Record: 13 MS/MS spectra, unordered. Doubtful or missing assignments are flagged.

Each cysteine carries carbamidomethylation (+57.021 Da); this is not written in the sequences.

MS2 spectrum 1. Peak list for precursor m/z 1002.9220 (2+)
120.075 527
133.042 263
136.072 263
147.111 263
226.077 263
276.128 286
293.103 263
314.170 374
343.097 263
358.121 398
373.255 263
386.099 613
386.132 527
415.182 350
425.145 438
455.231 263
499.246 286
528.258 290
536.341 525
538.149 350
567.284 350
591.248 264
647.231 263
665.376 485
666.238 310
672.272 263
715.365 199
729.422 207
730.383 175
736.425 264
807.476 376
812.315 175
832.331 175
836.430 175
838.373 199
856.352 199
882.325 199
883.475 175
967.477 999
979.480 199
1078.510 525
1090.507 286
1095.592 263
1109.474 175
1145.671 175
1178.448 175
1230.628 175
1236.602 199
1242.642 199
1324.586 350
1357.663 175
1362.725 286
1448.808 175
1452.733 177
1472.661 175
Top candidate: (pyro)-QNCFDDFQCAAEYLIK
Estimated confidence: very strong, 99%
Chemical formula: C88H125N21O29S2
Share of listed intensity explained: 30%
Bond coverage: 10 of 15
From protein: Prolyl endopeptidase (PREP, P48147)
Peak assignments:
133.042	immonium C(cam)
147.111	y1
226.077	b2
358.121	a3
536.341	y4
665.376	y5
736.425	y6
807.476	y7
967.477	y8
1078.510	y9-17
1242.642	y10
1357.663	y11
1472.661	y12

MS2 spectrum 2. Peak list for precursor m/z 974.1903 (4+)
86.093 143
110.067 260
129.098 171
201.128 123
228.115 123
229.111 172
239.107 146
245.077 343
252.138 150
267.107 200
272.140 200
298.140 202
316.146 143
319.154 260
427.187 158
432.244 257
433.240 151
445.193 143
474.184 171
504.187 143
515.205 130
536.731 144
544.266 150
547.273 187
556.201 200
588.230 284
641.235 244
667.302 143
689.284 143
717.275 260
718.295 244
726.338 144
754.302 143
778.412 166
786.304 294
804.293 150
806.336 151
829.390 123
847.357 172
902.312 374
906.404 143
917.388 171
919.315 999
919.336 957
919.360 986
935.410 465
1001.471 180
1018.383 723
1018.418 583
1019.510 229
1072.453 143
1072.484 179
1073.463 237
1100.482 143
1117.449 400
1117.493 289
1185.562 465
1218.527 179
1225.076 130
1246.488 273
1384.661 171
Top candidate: RDDSNESDVVESLDEIYHTGTFAQIHEMQDLGDK
Estimated confidence: strong, 90%
Chemical formula: C163H249N45O64S
Share of listed intensity explained: 37%
Bond coverage: 12 of 33
From protein: Lon protease homolog, mitochondrial (LONP1, P36776)
Peak assignments:
272.140	b2
432.244	y4
445.193	int(ESLD)
536.731	y9^2
547.273	y5
588.230	b5
689.284	a6
717.275	b6
786.304	b7-18
902.312	b8-17
906.404	y32^4
917.388	y8-18
919.336	b8
935.410	y8
1018.418	b9
1072.484	y9
1117.493	b10
1185.562	y10
1384.661	y12

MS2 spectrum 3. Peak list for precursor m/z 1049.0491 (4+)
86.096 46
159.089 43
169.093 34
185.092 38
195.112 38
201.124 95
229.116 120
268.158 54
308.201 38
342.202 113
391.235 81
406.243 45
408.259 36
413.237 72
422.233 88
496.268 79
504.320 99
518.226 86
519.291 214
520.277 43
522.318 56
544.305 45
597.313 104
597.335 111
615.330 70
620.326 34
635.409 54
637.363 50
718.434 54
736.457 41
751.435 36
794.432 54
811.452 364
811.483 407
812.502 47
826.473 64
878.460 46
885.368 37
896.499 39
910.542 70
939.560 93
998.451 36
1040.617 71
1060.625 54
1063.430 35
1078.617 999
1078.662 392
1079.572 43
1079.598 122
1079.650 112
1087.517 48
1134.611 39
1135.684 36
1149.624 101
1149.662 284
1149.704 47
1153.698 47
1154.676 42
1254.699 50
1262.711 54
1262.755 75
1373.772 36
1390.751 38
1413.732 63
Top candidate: DILATTPPPVQPPILTITCPTFGDWAQLAPAVPGLQGALR
Estimated confidence: weak, 60%
Next best: anything else, weak, 40%
Peak assignments:
86.096	immonium L/I
159.089	immonium W
195.112	int(PP)
201.124	a2
229.116	b2
342.202	b3
406.243	y8^2
413.237	b4
496.268	b5-18
519.291	int(PPPVQ)
597.335	b6-18
615.330	b6
635.409	int(PPILTI)
794.432	y8-17
811.483	y8
910.542	y9
1078.617	y11
1149.662	y12
1262.755	y13
1373.772	y14-17

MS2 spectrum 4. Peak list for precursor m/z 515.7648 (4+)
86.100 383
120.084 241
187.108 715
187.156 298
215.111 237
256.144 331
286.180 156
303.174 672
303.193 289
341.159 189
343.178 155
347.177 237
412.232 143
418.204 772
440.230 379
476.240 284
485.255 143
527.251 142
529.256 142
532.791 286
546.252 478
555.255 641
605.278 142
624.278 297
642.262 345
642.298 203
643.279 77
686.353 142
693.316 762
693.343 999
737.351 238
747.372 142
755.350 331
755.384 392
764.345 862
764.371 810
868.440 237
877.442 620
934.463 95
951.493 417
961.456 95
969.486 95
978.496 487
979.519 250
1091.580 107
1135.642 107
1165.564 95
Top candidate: DVPWGVDSLITLAFQDQR
Estimated confidence: strong, 90%
Chemical formula: C93H142N24O29
Share of listed intensity explained: 43%
Bond coverage: 8 of 17
From protein: Fascin (FSCN1, Q16658)
Peak assignments:
187.108	a2
303.174	y2
341.159	int(PWG)
343.178	int(WGV)
418.204	y3
440.230	int(VPWG)
555.255	b5
693.343	y5
764.371	y6
877.442	y7
961.456	y8-17
969.486	b9
978.496	y8
1091.580	y9

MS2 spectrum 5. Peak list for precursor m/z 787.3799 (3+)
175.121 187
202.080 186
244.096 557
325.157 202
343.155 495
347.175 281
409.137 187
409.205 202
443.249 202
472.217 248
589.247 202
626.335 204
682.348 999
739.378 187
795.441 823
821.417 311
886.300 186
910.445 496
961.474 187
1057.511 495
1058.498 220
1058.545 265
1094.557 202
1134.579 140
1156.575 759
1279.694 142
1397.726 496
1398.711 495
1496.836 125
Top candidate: (ac)-SGGVYGGDEVGALVFDIGSYTVR
Estimated confidence: strong, 90%
Chemical formula: C105H158N26O36
Share of listed intensity explained: 60%
Bond coverage: 10 of 22
From protein: Actin-like protein 6A (ACTL6A, O96019)
Peak assignments:
175.121	y1
244.096	b3
325.157	b4-18
343.155	b4
626.335	y11-18^2
682.348	y6
795.441	y7
910.445	y8
1057.511	y9
1156.575	y10
1397.726	y13
1496.836	y14

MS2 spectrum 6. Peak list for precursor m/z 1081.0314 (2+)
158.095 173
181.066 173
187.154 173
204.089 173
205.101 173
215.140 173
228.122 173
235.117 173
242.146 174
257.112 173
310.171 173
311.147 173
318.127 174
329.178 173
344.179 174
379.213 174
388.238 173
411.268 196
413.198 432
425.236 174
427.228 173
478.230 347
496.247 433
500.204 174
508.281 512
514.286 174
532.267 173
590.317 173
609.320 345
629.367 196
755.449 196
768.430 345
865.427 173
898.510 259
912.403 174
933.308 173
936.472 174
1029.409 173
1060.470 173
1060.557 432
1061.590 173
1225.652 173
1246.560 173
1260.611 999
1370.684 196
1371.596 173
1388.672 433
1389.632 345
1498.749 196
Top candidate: ESTITLQQAEYEFLSFVR
Estimated confidence: strong, 90%
Chemical formula: C98H149N23O32
Share of listed intensity explained: 37%
Bond coverage: 7 of 17
From protein: Oligoribonuclease, mitochondrial (REXO2, Q9Y3B8)
Peak assignments:
158.095	y1-17
318.127	b3
413.198	b4-18
508.281	y4
532.267	b5
768.430	y6
1060.557	y8
1246.560	b11-18
1260.611	y10
1370.684	y11-18
1388.672	y11
1498.749	y12-18

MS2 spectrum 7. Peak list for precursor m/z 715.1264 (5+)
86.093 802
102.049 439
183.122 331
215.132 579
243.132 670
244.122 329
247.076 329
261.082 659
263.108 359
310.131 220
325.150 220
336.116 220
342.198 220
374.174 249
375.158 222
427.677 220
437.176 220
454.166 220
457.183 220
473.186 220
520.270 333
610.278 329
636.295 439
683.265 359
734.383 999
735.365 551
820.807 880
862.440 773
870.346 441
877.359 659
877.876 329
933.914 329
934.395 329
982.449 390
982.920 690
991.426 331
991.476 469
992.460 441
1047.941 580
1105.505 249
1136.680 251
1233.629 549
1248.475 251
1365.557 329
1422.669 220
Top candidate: EIVPYNMAHNAEHEACDLLMEIEQVDMLEK
Estimated confidence: strong, 90%
Chemical formula: C152H239N39O52S4
Share of listed intensity explained: 27%
Bond coverage: 9 of 29
From protein: 26S proteasome non-ATPase regulatory subunit 2 (PSMD2, Q13200)
Peak assignments:
243.132	b2
342.198	b3
374.174	int(LME)
520.270	y4
734.383	y6
862.440	y7
933.914	b16^2
991.426	b17^2
991.476	y8
1047.941	b18^2

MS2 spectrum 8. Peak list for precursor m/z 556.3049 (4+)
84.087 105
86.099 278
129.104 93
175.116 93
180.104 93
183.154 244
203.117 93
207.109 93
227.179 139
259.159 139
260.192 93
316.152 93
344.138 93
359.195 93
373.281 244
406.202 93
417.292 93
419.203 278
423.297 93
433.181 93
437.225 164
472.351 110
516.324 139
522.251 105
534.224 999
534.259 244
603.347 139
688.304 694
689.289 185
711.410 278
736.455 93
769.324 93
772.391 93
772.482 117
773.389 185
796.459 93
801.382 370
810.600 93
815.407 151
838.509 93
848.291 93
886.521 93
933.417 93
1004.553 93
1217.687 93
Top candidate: RFDDPGLM(ox)LM(ox)GFKPLVLLK
Estimated confidence: strong, 90%
Chemical formula: C103H168N24O26S2
Share of listed intensity explained: 49%
Bond coverage: 8 of 18
From protein: X-ray repair cross-complementing protein 6 (XRCC6, P12956)
Peak assignments:
86.099	immonium L/I
260.192	y2
373.281	y3
419.203	b3
472.351	y4
522.251	b9-18^2
534.224	b4
688.304	b6
711.410	y12^2
773.389	a7
796.459	y14^2
801.382	b7

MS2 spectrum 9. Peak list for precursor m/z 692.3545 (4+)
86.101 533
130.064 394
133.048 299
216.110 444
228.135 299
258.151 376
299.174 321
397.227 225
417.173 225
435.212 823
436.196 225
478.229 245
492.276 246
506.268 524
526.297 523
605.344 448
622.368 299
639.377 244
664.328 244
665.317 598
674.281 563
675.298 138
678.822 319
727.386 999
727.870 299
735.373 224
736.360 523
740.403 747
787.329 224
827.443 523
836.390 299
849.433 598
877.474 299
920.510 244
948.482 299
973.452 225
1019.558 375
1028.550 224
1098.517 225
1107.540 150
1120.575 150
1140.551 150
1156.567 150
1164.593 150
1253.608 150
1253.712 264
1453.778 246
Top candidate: VQINAICSQWLPISHAVLAMVCQK
Estimated confidence: strong, 90%
Chemical formula: C122H200N34O33S3
Share of listed intensity explained: 38%
Bond coverage: 10 of 23
From protein: Elongation factor-like GTPase 1 (EFL1, Q7Z2Z2)
Peak assignments:
228.135	b2
299.174	int(INA)
397.227	int(WLP)
526.297	b5
605.344	int(PISHAV)
622.368	b6-17
639.377	b6
665.317	y5
727.386	y13^2
736.360	y6
849.433	y7
948.482	y8
1019.558	y9
1156.567	y20^2
1453.778	y13

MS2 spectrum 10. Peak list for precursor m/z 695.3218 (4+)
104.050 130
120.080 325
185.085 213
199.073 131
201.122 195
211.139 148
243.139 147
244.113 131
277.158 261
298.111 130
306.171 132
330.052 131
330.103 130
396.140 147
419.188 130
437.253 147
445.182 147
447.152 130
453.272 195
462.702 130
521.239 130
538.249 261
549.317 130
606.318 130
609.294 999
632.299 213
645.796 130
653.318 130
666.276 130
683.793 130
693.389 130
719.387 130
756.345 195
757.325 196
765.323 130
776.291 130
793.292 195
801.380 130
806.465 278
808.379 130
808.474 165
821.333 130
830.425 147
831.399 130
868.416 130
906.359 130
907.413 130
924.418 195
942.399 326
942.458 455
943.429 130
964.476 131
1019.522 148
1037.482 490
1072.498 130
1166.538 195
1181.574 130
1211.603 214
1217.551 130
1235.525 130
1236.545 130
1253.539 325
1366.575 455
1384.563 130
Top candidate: ETGQEHELIESMPLLEWFANNYK
Estimated confidence: strong, 90%
Chemical formula: C125H184N30O40S
Share of listed intensity explained: 39%
Bond coverage: 7 of 22
From protein: Eukaryotic peptide chain release factor subunit 1 (ETF1, P62495)
Peak assignments:
104.050	immonium M
120.080	immonium F
462.702	b8^2
521.239	y4-17
538.249	y4
609.294	y5
683.793	b12-18^2
793.292	b7-18
924.418	b8
942.458	y7
1037.482	b9
1166.538	b10
1235.525	b11-18
1236.545	b11-17
1253.539	b11
1366.575	b12-18

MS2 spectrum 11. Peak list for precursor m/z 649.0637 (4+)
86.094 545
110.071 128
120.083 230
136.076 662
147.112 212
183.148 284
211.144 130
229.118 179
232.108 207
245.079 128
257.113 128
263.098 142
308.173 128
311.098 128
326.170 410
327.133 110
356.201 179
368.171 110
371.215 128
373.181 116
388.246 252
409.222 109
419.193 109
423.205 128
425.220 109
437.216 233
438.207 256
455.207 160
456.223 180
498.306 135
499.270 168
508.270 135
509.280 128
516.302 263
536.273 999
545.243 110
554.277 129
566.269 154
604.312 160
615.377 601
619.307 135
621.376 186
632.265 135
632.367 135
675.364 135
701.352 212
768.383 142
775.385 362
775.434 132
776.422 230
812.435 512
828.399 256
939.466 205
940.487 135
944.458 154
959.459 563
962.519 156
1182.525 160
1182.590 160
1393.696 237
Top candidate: HGLEVIYM(ox)IEPIDEYCVQQLK
Estimated confidence: strong, 90%
Chemical formula: C116H181N27O36S2
Share of listed intensity explained: 49%
Bond coverage: 11 of 20
From protein: Heat shock protein HSP 90-alpha (HSP90AA1, P07900)
Peak assignments:
86.094	immonium L/I
110.071	immonium H
136.076	immonium Y
147.112	y1
308.173	b3
326.170	int(PID)
388.246	y3
419.193	b4-18
437.216	b4
455.207	int(EPID)
516.302	y4
536.273	b5
615.377	y5
812.435	b7
828.399	b14^2
959.459	b8
1182.525	y9
1393.696	b12-18

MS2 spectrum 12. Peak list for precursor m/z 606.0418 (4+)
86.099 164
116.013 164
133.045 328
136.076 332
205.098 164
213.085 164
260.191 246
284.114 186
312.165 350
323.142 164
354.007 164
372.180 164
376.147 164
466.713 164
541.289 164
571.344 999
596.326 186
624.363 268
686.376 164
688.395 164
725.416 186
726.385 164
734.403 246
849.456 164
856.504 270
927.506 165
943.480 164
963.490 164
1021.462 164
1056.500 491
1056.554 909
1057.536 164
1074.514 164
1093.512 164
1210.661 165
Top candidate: MTLLHFLAELCENDYPDVLK
Estimated confidence: strong, 90%
Chemical formula: C109H169N25O33S2
Share of listed intensity explained: 48%
Bond coverage: 6 of 19
From protein: Protein diaphanous homolog 1 (DIAPH1, O60610)
Peak assignments:
86.099	immonium L/I
133.045	immonium C(cam)
136.076	immonium Y
205.098	a2
213.085	int(PD)
376.147	int(DYP)
571.344	y5
596.326	b5
734.403	y6
927.506	b8
963.490	y8
1056.554	b9
1074.514	y9-18

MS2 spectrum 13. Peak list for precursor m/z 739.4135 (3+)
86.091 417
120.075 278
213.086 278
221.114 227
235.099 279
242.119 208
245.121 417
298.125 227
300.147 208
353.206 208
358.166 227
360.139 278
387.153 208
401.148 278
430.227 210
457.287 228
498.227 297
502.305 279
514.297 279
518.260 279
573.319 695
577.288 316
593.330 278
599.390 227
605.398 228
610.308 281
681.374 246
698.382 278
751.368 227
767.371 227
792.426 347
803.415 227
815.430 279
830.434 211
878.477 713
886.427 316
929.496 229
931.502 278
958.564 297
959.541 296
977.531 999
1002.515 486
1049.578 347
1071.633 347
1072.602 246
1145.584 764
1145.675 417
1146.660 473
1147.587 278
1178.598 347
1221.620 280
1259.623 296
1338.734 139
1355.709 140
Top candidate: LKPFIPDFIPAVGDIDAFLK
Estimated confidence: strong, 90%
Chemical formula: C109H166N22O27
Share of listed intensity explained: 20%
Bond coverage: 5 of 19
From protein: Intraflagellar transport protein 46 homolog (IFT46, Q9NQC8)
Peak assignments:
573.319	y11^2
593.330	y5
599.390	b5
803.415	y7-18
878.477	y8
977.531	y9
1071.633	b9

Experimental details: The sample originates from Homo sapiens. Digestion: trypsin. The mass spectrometer used for acquisition was TripleTOF 5600.